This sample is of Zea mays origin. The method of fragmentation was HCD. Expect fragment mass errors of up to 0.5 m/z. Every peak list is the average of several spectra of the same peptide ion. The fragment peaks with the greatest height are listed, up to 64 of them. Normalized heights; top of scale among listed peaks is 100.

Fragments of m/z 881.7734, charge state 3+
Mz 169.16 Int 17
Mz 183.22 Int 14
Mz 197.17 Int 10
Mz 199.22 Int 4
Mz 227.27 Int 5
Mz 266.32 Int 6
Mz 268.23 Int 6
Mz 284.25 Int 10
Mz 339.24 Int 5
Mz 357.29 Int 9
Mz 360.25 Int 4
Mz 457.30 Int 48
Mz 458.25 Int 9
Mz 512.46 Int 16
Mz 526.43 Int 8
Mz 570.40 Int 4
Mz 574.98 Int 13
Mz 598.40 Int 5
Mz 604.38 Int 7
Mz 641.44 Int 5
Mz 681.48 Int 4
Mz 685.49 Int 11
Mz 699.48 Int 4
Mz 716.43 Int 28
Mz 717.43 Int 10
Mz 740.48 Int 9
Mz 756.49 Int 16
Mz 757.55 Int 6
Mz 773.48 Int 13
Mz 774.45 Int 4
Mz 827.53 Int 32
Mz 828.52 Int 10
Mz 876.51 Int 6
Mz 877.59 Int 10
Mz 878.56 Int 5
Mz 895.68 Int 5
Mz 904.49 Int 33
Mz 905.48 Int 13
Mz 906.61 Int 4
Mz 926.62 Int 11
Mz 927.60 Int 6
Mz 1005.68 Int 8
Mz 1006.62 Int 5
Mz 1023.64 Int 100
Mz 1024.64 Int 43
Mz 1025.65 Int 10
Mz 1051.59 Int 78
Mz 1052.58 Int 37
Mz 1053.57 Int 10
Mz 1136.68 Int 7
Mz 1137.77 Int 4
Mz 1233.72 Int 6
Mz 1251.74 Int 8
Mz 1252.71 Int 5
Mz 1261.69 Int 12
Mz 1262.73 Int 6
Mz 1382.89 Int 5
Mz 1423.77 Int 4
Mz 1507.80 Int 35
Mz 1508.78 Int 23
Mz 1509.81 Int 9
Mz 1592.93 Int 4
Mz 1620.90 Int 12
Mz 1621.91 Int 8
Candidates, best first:
* RAEPFDGMFPLMDLPVAASSQVHK - very high, 99%
Formula: C118H183N31O34S2 | Theoretical neutral mass: 2642.2985 Da | Intensity explained: 75% | Stretches of unproven order: R1-E3, P4-D6, S20-V22, H23-K24
Peaks accounted for:
mz,ion
266.32,y2-H2O+
284.25,y2+
339.24,b3-H2O+
357.29,b3+
512.46,y10++
526.43,b9++
574.98,b10++
598.40,y5+
685.49,y6+
699.48,b6-NH3+
716.43,b6+
717.43,b6+ iso1
756.49,y7+
757.55,y7+ iso1
773.48,b7+
774.45,b7+ iso1
827.53,y8+
828.52,y8+ iso1
904.49,b8+
905.48,b8+ iso1
926.62,y9+
927.60,y9+ iso1
1005.68,y10-H2O+
1023.64,y10+
1024.64,y10+ iso1
1051.59,b9+
1052.58,b9+ iso1
1136.68,y11+
1137.77,y11+ iso1
1251.74,y12+
1252.71,y12+ iso1
1261.69,b11+
1262.73,b11+ iso1
1382.89,y13+
1507.80,b13+
1508.78,b13+ iso1
1592.93,y15+
1620.90,b14+
1621.91,b14+ iso1